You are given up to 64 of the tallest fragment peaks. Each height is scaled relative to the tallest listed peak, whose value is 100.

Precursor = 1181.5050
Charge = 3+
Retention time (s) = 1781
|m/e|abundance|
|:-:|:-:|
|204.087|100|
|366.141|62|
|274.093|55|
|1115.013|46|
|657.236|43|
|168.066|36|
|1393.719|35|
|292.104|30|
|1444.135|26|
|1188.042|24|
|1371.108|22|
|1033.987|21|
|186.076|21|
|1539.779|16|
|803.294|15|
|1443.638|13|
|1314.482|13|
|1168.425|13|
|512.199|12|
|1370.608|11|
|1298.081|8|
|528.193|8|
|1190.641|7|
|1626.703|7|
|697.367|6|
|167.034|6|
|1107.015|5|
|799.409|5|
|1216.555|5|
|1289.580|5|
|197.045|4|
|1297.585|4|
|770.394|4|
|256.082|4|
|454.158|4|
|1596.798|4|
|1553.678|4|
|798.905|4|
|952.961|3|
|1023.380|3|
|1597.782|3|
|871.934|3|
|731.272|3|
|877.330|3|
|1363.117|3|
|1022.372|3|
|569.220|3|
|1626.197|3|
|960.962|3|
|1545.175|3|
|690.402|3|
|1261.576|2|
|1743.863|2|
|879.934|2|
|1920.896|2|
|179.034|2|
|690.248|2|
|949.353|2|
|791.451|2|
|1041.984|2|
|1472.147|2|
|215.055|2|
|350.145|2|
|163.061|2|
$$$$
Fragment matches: [(690.40, "y6"), (791.45, "y7 +T"), (168.07, "HexNAc-2H2O oxonium"), (186.08, "HexNAc-H2O oxonium"), (204.09, "HexNAc oxonium"), (274.09, "NeuAc-H2O oxonium"), (292.10, "NeuAc oxonium"), (366.14, "HexHexNAc oxonium"), (512.20, "HexHexNAcFuc oxonium"), (528.19, "Hex2HexNAc oxonium"), (657.24, "HexHexNAcNeuAc oxonium"), (697.37, "Y1^2"), (770.39, "Y1+Fuc^2"), (798.91, "Y2^2"), (871.93, "Y2+Fuc^2"), (879.93, "Y3^2"), (960.96, "Y4^2"), (1041.98, "Y5^2"), (1190.64, "Y0"), (1393.72, "Y1"), (1539.78, "Y1+Fuc"), (1596.80, "Y2"), (1920.90, "Y4"), (799.41, "Y2^2+i")]
Match: WNVTSLETLK carrying about 2352 Da of N-glycan of unsettled composition 90%

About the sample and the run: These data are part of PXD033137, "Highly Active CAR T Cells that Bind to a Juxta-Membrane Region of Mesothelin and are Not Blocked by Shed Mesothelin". Source organism: Homo sapiens. Sample conditions: extract: anti-MSLN affinity-purified shed MSLN, trypsin digest; fraction: fraction 2. The proteins underwent trypsin digestion. The peptides were measured on Orbitrap Fusion.